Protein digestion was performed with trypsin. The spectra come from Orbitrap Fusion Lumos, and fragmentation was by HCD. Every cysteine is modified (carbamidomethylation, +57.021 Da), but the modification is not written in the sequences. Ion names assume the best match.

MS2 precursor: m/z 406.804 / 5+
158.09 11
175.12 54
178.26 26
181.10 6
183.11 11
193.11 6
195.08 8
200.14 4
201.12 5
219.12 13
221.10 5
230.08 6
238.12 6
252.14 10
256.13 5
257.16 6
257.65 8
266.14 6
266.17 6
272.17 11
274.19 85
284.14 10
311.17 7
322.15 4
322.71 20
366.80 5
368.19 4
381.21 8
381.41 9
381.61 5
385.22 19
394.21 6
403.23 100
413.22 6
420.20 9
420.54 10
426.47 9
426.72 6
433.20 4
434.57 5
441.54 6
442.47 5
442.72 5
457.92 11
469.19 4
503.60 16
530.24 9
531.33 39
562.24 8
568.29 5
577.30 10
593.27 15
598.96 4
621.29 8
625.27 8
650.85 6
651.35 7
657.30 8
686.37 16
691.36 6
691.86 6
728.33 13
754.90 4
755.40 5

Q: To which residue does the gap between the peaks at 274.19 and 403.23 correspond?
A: The gap comes to 129.04. The residue that fits is glutamate (E), residue mass 129.04.

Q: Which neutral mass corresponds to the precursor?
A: The value is 2028.984 Da, the product of (m/z − 1.00728) and 5.

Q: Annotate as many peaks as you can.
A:
- 158.09: y1-NH3
- 175.12: y1
- 183.11: b2-CH4SO
- 193.11: y3-H2O++
- 219.12: a2
- 257.16: y2-NH3
- 257.65: y4-NH3++
- 266.17: y4++
- 274.19: y2
- 311.17: b3-CH4SO
- 322.71: y5++
- 385.22: y3-H2O
- 403.23: y3
- 457.92: y11+++
- 503.60: y12+++
- 531.33: y4
- 650.85: y10++
- 651.35: y10++ M+1
- 686.37: y11++
- 754.90: y12++
- 755.40: y12++ M+1

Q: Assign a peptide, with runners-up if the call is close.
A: M[Oxidation]VQM[Oxidation]HANQREEIKEVR
Match confidence: very high, 99%
Could also be: none in contention

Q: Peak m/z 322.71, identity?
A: The identity of the m/z 322.71 peak is y5++: the last 5 residues (IKEVR), charge 2+.

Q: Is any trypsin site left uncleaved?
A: It contains 2, located after R9 and K13.

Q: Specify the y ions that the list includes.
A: y1, y2, y3, y4, y5, y10, y11 and y12.

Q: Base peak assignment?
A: The annotation at m/z 403.23 is y3, which stands for the last 3 residues (EVR), charge 1+.